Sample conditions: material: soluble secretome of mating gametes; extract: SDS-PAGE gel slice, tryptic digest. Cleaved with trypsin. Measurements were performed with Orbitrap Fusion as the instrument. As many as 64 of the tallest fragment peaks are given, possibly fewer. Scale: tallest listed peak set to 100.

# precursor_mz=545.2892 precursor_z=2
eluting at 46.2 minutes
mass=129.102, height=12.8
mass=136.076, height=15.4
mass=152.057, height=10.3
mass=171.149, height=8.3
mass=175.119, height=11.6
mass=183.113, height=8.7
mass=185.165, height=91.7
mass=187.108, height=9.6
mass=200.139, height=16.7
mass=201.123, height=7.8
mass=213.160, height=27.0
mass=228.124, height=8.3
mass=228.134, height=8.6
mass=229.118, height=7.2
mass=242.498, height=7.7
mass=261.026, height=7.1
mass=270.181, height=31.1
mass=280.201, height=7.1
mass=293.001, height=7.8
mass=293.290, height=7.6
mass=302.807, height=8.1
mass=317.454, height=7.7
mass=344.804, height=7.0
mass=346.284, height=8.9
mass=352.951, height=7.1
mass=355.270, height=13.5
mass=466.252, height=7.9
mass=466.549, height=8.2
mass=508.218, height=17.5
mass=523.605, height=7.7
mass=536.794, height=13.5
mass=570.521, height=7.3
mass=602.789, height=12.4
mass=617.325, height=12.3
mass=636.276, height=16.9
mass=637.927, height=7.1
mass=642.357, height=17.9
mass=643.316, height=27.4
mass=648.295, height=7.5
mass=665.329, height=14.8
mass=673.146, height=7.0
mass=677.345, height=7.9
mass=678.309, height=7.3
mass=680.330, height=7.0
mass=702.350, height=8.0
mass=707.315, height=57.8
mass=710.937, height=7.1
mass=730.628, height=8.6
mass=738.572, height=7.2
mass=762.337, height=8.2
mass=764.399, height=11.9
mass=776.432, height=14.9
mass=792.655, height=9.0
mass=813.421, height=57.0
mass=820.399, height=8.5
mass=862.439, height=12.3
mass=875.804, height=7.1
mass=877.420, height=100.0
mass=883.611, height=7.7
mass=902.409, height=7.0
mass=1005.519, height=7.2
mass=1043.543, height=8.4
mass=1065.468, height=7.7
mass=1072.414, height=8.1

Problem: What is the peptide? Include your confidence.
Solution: LVGLAQDM(ox)AR, firm, 99%

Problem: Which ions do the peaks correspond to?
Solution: 175.119 y1, 185.165 a2, 213.160 b2, 270.181 b3, 508.218 y4, 636.276 y5, 643.316 y6-CH4SO, 707.315 y6, 813.421 y8-CH4SO, 820.399 y7, 877.420 y8

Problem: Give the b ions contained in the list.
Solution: b2 and b3.

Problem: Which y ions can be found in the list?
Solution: y1, y4, y5, y6, y7 and y8.

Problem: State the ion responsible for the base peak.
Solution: m/z 877.420 corresponds to y8, i.e. the last 8 residues (GLAQDMAR), charge 1+.

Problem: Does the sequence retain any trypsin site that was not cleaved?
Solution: No missed sites.